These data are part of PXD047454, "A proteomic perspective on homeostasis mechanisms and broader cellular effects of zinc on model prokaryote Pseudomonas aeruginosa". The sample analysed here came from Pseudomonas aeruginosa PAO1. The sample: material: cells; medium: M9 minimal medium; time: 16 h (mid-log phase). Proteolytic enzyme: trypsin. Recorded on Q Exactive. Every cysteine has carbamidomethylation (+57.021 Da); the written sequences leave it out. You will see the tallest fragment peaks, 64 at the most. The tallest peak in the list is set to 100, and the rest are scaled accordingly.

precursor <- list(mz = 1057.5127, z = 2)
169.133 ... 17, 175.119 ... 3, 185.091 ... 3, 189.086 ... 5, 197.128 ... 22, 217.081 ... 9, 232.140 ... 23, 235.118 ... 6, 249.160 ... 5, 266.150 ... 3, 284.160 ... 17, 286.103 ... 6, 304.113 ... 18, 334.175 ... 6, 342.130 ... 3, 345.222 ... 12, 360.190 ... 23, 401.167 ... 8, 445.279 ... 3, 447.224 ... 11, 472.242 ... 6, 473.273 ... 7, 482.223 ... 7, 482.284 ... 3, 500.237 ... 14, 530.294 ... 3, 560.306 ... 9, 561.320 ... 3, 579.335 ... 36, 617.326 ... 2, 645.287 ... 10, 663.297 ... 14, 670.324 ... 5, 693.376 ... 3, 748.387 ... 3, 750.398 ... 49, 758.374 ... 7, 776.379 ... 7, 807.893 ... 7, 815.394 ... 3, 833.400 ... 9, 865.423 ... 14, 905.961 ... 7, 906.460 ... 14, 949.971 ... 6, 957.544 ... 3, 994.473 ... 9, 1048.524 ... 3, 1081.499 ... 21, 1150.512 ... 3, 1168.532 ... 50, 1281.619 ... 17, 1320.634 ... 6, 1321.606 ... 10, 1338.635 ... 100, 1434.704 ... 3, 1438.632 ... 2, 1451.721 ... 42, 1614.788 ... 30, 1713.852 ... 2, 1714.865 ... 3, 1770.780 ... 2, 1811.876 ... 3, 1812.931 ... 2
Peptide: SESPVYLGLSSEDGNPHLGR
Confidence: 99%
PTMs: none
Molecular formula: C90H140N26O33
Monoisotopic mass: 2113.0076 Da
Precursor mass error: +1.5 ppm
Taxon: Pseudomonas aeruginosa
Precursor neutral mass: 2113.011 Da
Explained peaks:
169.133  internal PV-CO
175.119  y1
185.091  internal SP
189.086  a2
197.128  internal PV
217.081  b2
232.140  y2
235.118  internal PH
266.150  internal SPV-H2O
284.160  internal SPV
286.103  b3-H2O
304.113  b3
334.175  internal YLG
345.222  y3
360.190  internal PVY
401.167  b4
447.224  internal SPVY
472.242  a5
473.273  internal PVYL
482.223  b5-H2O
482.284  y4
500.237  b5
530.294  internal PVYLG
579.335  y5
645.287  b6-H2O
663.297  b6
693.376  y6
748.387  a7
750.398  y7
758.374  b7-H2O
776.379  b7
807.893  y15^2
815.394  b8-H2O
833.400  b8
865.423  y8
905.961  y17^2
906.460  y17^2 13C
994.473  y9
1081.499  y10
1150.512  y11-H2O
1168.532  y11
1281.619  y12
1320.634  y13-H2O
1321.606  y13-NH3
1338.635  y13
1434.704  y14-NH3
1451.721  y14
1614.788  y15
1713.852  y16
1714.865  y16 13C